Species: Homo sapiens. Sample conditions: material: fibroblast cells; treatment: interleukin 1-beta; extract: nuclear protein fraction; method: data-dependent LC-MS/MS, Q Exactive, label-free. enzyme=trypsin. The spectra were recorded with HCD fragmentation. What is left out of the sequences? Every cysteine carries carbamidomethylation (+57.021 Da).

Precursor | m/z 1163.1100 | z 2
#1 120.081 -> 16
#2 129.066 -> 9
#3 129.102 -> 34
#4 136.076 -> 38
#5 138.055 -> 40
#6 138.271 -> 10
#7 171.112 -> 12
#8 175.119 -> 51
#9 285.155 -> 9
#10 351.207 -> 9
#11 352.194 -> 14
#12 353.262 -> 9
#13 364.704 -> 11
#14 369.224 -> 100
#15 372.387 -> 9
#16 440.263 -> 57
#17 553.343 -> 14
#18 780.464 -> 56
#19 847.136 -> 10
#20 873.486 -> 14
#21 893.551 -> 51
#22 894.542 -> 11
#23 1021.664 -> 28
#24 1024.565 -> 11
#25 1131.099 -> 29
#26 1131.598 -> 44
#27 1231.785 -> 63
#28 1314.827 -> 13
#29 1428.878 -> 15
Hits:
#1 AGLNCSTENM(+15.99)PIKINLIAPPR	0.90
Chemical formula: C99H169N29O31S2; Calculated monoisotopic mass: 2324.1981 Da; From protein: Eukaryotic translation initiation factor 2 subunit 1 (EIF2S1, P05198); Residues: 214-234; Species: Homo sapiens; Precursor neutral mass: 2324.205 Da; Stretches of unproven order: A1-G2, L3-M10, P11-I12, N15-L16
Fragment annotation: b2 = 129.066, int. GL = 171.112, y1 = 175.119, int. GLN = 285.155, y3-NH3 = 352.194, y3 = 369.224, y4 = 440.263, y5 = 553.343, y7 = 780.464, y8 = 893.551, y9 = 1021.664, prec-CH4SO^2+ = 1131.099, prec-CH4SO^2+ iso1 = 1131.598, y11 = 1231.785, y12-CH4SO = 1314.827